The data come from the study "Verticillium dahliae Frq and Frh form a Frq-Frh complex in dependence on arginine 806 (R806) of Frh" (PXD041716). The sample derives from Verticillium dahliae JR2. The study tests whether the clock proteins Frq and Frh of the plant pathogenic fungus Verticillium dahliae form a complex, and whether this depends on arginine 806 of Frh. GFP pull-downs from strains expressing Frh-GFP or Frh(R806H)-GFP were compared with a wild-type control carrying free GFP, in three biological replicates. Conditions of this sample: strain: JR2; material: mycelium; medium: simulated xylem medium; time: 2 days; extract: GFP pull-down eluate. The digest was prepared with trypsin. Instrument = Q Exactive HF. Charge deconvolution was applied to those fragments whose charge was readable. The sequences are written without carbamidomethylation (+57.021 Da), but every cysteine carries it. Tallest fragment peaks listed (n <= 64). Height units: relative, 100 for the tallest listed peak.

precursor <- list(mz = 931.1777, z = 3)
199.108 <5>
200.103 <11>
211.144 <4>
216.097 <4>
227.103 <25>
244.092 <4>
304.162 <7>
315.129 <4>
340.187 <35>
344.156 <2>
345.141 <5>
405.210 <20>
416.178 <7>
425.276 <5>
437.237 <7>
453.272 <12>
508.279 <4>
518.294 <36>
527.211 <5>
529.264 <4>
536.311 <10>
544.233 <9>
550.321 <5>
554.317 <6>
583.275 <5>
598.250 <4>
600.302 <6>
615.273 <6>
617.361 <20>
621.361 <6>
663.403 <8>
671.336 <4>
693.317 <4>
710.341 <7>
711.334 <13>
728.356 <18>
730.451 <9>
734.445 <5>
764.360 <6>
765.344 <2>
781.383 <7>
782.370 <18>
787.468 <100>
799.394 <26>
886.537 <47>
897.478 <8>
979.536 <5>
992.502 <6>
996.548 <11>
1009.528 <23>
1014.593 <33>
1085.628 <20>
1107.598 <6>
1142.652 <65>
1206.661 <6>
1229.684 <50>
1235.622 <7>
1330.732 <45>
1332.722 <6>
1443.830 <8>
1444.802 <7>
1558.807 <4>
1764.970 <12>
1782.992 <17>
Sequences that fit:
1. AQTNEALAPIPELLTSGAQVGLVLTER: almost certain
Formula: C122H207N33O41; Precursor mass error: -0.5 ppm; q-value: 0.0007; Measured neutral mass: 2790.511 Da; Residues the ladder does not order: A1-Q2, T3-E5, P9-I10, P11-E12, E26-R27
Interpreted peaks: 304.16 is y2, 405.21 is y3, 518.29 is y4, 617.36 is y5, 730.45 is y6, 787.47 is y7, 886.54 is y8, 1014.59 is y9, 1085.63 is y10, 1142.65 is y11, 1229.68 is y12, 1330.73 is y13, 1782.99 is y17, 200.10 is b2, 544.23 is b5, 615.27 is b6, 728.36 is b7, 799.39 is b8, 1009.53 is b10, 1235.62 is b12, 1764.97 is y17-18, 527.21 is b5-17, 598.25 is b6-17, 710.34 is b7-18, 711.33 is b7-17, 781.38 is b8-18, 782.37 is b8-17, 992.50 is b10-17, 199.11 is int PE-28, 211.14 is int PI, 216.10 is int TN, 227.10 is int PE, 244.09 is int NE, 315.13 is int NEA, 340.19 is int IPE, 344.16 is int QTN, 345.14 is int TNE, 416.18 is int TNEA, 437.24 is int PIPE, 453.27 is int IPEL, 550.32 is int PIPEL, 554.32 is int PELLT, 663.40 is int PIPELL